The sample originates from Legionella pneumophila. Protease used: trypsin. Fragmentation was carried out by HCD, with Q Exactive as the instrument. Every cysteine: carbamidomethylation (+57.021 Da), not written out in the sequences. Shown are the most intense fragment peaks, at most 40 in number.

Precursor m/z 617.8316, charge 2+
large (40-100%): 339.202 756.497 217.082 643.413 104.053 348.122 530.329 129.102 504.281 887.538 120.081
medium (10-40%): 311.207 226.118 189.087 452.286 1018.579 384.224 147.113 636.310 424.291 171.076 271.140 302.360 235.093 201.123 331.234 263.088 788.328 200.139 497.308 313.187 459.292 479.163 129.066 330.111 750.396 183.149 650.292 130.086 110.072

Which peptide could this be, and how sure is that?
TDMMLIAQAIK [99%]

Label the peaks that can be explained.
147.113 → y1
331.234 → y3
459.292 → y4
530.329 → y5
643.413 → y6
756.497 → y7
887.538 → y8
1018.579 → y9
217.082 → b2
348.122 → b3
479.163 → b4
129.102 → y1-18
130.086 → y1-17
330.111 → b3-18
189.087 → a2
235.093 → MM-28 internal
263.088 → MM internal
271.140 → AQA internal
313.187 → IAQ internal
384.224 → IAQA internal
104.053 → immonium M